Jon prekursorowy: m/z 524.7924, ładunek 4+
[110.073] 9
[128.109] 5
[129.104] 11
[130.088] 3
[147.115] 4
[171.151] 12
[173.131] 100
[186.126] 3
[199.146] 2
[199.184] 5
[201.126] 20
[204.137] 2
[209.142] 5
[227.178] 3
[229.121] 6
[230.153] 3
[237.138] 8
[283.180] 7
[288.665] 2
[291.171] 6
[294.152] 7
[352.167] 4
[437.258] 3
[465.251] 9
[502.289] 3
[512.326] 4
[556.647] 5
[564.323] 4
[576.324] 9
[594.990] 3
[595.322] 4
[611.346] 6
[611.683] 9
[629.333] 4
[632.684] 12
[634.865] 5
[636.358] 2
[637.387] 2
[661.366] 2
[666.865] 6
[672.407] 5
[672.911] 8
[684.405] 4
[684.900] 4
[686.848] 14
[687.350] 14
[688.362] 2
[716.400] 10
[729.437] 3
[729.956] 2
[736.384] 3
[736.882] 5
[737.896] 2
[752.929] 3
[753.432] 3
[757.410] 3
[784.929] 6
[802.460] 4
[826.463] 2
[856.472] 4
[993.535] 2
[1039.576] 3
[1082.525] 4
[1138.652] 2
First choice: SILDVHVNVGGRSSVPGKM[Oxidation]K (strong)
Theoretical neutral mass: 2095.1208 Da
Error: +9.4 ppm
Bond coverage: 9 of 19
Neutral mass: 2095.140 Da
Residues whose order the peaks leave open: S1-I2, N8-V15, P16-K18
Fragment annotation:
[110.073] 9 <imm. H>
[128.109] 5 <?>
[129.104] 11 <y1-H2O+>
[130.088] 3 <y1-NH3+>
[147.115] 4 <y1+>
[171.151] 12 <?>
[173.131] 100 <a2+>
[186.126] 3 <int. GK>
[199.146] 2 <?>
[199.184] 5 <int. IL-CO>
[201.126] 20 <b2+>
[204.137] 2 <?>
[209.142] 5 <int. VH-CO>
[227.178] 3 <int. IL>
[229.121] 6 <int. LD>
[230.153] 3 <y2-CH4SO+>
[237.138] 8 <int. VH>
[283.180] 7 <int. PGK>
[288.665] 2 <y5++>
[291.171] 6 <?>
[294.152] 7 <y2+>
[352.167] 4 <int. DVH>
[437.258] 3 <?>
[465.251] 9 <int. LDVH>
[502.289] 3 <?>
[512.326] 4 <y5-CH4SO+>
[556.647] 5 <y16+++>
[564.323] 4 <?>
[576.324] 9 <y5+>
[594.990] 3 <y17+++>
[595.322] 4 <y17+++ M+1>
[611.346] 6 <?>
[611.683] 9 <?>
[629.333] 4 <?>
[632.684] 12 <y18+++>
[634.865] 5 <y13-CH4SO++>
[636.358] 2 <?>
[637.387] 2 <?>
[661.366] 2 <?>
[666.865] 6 <y13++>
[672.407] 5 <?>
[672.911] 8 <?>
[684.405] 4 <y14-CH4SO++>
[684.900] 4 <y14-CH4SO++ M+1>
[686.848] 14 <?>
[687.350] 14 <?>
[688.362] 2 <?>
[716.400] 10 <y14++>
[729.437] 3 <?>
[729.956] 2 <?>
[736.384] 3 <?>
[736.882] 5 <?>
[737.896] 2 <?>
[752.929] 3 <y15-CH4SO++>
[753.432] 3 <y15-CH4SO++ M+1>
[757.410] 3 <?>
[784.929] 6 <y15++>
[802.460] 4 <?>
[826.463] 2 <?>
[856.472] 4 <?>
[993.535] 2 <?>
[1039.576] 3 <?>
[1082.525] 4 <?>
[1138.652] 2 <?>

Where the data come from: Species: Homo sapiens. Precursor fragmentation: HCD.